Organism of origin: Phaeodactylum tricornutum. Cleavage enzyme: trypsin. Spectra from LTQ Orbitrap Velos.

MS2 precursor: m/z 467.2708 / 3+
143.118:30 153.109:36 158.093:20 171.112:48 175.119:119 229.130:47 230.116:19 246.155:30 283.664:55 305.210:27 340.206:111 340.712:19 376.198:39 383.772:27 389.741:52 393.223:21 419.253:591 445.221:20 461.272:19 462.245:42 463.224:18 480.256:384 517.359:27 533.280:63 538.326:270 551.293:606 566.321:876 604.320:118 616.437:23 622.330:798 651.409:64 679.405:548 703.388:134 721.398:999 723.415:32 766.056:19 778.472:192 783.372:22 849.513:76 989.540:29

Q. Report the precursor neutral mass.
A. 1398.791 Da, calculated as (m/z − 1.00728) × 3.

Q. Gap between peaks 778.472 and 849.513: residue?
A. The gap amounts to 71.041; the matching residue is alanine (A) at residue mass 71.037.

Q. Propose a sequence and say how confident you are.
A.
1. (itraq8)-NFIVAASFAR (confident, 99%)

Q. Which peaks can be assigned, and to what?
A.
  143.118 int VA-CO
  158.093 y(1)-NH3
  171.112 int VA
  175.119 y(1)
  229.130 y(2)-NH3
  246.155 y(2)
  305.210 intact tag
  376.198 y(3)-NH3
  393.223 y(3)
  419.253 b(1)
  461.272 p-H2O^3+
  462.245 y(4)-H2O
  463.224 y(4)-NH3
  480.256 y(4)
  533.280 y(5)-H2O
  538.326 a(2)
  551.293 y(5)
  566.321 b(2)
  604.320 y(6)-H2O
  622.330 y(6)
  651.409 a(3)
  679.405 b(3)
  703.388 y(7)-H2O
  721.398 y(7)
  778.472 b(4)
  849.513 b(5)

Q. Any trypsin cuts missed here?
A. It has none.

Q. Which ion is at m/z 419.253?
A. The peak at m/z 419.253 is the ion b(1), which here means the first residue (N), charge 1+.

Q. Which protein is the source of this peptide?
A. Coatomer subunit alpha (PHATRDRAFT_21929, B7G4Z7), residues 1162 to 1171.

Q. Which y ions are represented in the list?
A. y1, y2, y3, y4, y5, y6 and y7.